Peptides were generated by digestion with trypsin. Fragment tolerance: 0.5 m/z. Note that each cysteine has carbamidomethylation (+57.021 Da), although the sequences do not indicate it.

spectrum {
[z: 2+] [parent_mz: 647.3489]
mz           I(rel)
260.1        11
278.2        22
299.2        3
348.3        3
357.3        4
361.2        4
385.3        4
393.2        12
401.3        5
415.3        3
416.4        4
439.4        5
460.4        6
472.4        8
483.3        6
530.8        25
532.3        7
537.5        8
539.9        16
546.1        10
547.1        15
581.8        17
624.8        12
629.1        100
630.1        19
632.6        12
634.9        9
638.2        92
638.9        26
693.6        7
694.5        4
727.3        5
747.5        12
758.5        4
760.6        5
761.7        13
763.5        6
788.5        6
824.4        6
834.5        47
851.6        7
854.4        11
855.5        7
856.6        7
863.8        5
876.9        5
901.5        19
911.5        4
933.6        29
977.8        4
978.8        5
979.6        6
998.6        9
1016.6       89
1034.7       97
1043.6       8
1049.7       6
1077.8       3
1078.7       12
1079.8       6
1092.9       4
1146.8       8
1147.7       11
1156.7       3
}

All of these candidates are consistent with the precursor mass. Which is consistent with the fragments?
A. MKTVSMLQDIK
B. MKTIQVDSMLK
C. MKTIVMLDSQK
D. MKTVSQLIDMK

Choice D (MKTVSQLIDMK).

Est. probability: 0.99
Assigned peaks: y2 = 278.2; y3 = 393.2; y6 = 747.5; y7 = 834.5; y8 = 933.6; y9 = 1034.7; y10++ = 581.8; b2 = 260.1; b3 = 361.2; b4 = 460.4; b7 = 788.5; b8 = 901.5; b9 = 1016.6; b10 = 1147.7; b9-H2O = 998.6; parent-H2O++ = 638.2